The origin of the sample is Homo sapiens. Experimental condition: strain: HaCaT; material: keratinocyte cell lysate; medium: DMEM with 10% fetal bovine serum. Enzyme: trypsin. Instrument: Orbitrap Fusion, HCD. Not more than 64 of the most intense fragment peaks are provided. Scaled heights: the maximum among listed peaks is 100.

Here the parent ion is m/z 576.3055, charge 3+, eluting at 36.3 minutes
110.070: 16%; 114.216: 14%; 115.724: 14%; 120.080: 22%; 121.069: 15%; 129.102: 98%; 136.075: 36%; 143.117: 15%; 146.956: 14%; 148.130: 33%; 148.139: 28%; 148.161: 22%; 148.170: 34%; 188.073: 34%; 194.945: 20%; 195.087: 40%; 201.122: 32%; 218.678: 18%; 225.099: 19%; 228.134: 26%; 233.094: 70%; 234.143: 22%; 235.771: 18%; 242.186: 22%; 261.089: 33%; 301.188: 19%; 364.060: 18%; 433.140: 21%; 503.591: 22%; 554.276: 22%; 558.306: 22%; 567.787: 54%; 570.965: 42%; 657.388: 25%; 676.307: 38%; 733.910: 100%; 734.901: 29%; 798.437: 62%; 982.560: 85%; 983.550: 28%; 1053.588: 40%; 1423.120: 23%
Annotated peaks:
129.102: y1-H2O
233.094: a2
261.089: b2
301.188: y3
433.140: b4
657.388: y6
733.910: y14²⁺
798.437: y15²⁺
982.560: y9
1053.588: y10
Top hit: MEGDLKAPEVDIKGPK
Est. probability: 90%
Other contenders: nothing close
Modifications: none
Cleavages seen: 7 of 15
Protein match: Neuroblast differentiation-associated protein AHNAK (AHNAK, Q09666)
Residues: 4026-4041
Taxon: Homo sapiens
Precursor neutral mass: 1725.895 Da
Order not shown by the fragments: G3-D4, L5-K6, P8-V10, D11-K13, G14-K16